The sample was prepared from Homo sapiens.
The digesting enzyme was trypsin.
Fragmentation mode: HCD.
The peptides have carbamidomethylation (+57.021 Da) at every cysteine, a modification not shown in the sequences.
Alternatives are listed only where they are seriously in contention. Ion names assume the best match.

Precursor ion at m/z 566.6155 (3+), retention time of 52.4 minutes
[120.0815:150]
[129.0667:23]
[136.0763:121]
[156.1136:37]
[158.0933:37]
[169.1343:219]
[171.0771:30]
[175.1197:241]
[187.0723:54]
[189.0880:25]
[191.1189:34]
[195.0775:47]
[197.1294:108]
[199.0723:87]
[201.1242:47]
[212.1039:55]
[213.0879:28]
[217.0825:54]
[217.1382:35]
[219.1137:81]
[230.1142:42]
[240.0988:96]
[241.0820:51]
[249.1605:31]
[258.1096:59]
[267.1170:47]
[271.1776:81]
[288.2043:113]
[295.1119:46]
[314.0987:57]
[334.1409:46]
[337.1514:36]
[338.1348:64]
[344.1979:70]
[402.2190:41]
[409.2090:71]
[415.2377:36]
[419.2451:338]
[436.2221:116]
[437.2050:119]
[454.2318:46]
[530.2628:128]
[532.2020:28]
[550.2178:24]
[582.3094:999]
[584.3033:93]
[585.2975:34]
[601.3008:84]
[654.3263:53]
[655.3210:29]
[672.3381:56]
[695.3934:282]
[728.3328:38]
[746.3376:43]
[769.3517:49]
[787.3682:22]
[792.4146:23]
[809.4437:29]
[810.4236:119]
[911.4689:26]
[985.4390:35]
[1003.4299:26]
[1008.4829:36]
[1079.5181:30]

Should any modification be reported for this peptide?
Yes, the peptide is modified: deamidation on N9.

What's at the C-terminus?
That is arginine (R).

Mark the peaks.
* 175.1197 = y1 +R
* 288.2043 = y2 +L
* 419.2451 = y3 +M
* 582.3094 = y4 +Y
* 695.3934 = y5 +I
* 810.4236 = y6 +N[Deamidated]
* 911.4689 = y7 +T
* 258.1096 = b2 +QE
* 454.2318 = b4 +PV
* 601.3008 = b5 +F
* 672.3381 = b6 +A
* 787.3682 = b7 +D
* 158.0933 = y1-NH3
* 271.1776 = y2-NH3
* 402.2190 = y3-NH3
* 1008.4829 = y8-H2O
* 1079.5181 = y9-H2O
* 240.0988 = b2-H2O
* 241.0820 = b2-NH3
* 337.1514 = b3-H2O
* 338.1348 = b3-NH3
* 436.2221 = b4-H2O
* 437.2050 = b4-NH3
* 654.3263 = b6-H2O
* 769.3517 = b7-H2O
* 985.4390 = b9-H2O
* 230.1142 = a2
* 169.1343 = internal PV-CO
* 187.0723 = internal AD
* 189.0880 = internal DT-CO
* 191.1189 = internal FA-CO
* 197.1294 = internal PV
* 199.0723 = internal DT-H2O
* 217.0825 = internal DT
* 219.1137 = internal FA
* 267.1170 = internal YM-CO
* 295.1119 = internal YM
* 334.1409 = internal FAD
* 344.1979 = internal PVF
* 415.2377 = internal PVFA
* 530.2628 = internal PVFAD
* 120.0815 = imm. F
* 136.0763 = imm. Y

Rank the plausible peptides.
QEPVFADTN[Deamidated]IYMLR
Est. probability: 0.98
Alternatives: none

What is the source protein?
Histone-lysine N-methyltransferase SMYD1 (SMYD1, Q8NB12), residues 339 to 352.

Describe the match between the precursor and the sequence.
The computed m/z is 566.6116; the error is therefore +6.8 ppm.

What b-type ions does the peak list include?
b2, b4, b5, b6 and b7.

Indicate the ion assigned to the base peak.
Peak at m/z 582.3094, assigned y4: the last 4 residues (YMLR), charge 1+.